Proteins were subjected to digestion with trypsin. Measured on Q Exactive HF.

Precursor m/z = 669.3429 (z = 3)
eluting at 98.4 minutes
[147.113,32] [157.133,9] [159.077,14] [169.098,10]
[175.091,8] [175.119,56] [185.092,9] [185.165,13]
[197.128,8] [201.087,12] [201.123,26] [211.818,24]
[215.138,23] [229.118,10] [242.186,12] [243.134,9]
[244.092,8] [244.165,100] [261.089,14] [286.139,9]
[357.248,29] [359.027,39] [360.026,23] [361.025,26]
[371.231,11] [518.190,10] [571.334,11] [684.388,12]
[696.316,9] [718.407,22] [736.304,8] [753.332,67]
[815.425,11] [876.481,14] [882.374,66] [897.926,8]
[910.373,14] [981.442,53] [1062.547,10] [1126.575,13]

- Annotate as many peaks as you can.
  y1 +K at 147.113; y2 +P at 244.165; y3 +L at 357.248; y5 +DV at 571.334; y6 +F at 718.407; y8 +GT at 876.481; y10 +AD at 1062.547; b2 +LK at 242.186; b3 +E at 371.231; b6 +IEA at 684.388; b7 +M at 815.425; y14-NH3^2 at 753.332; int(ADG) at 244.092

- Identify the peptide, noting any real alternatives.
  #1 LKEIEAMEADGTFDVLPK (prob. 99%)